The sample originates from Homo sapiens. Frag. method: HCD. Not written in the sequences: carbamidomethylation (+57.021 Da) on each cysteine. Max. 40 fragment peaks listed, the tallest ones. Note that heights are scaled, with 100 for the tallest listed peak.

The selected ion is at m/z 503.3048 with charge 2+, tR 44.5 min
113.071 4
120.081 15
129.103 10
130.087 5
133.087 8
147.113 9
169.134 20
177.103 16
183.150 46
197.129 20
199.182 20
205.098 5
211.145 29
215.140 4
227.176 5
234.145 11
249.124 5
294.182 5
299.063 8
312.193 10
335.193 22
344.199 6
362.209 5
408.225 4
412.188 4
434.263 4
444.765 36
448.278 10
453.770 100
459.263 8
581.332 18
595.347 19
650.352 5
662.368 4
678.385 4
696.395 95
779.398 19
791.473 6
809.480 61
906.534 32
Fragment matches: y1 = 147.113, y2 = 234.145, y3 = 335.193, y4 = 448.278, y5 = 595.347, y6 = 696.395, y7 = 809.480, y8 = 906.534, y8^2 = 453.770, b2 = 197.129, y1-18 = 129.103, y1-17 = 130.087, y6-18 = 678.385, y7-18 = 791.473, y8-18^2 = 444.765, a2 = 169.134, internal-PL-28 = 183.150, internal-PL = 211.145, internal-LT = 215.140, internal-TF = 249.124, internal-PLT-18 = 294.182, internal-PLT = 312.193, internal-LTF-18 = 344.199, internal-LTF = 362.209, internal-PLTF = 459.263, Imm-F = 120.081
Call: VPLTFITSK
Conf.: confident, 99%
Other candidates: -
Formula: C48H80N10O13
Precursor mass error: +4.4 ppm
Explained intensity: 83%
Species: Homo sapiens
Stretches of unproven order: none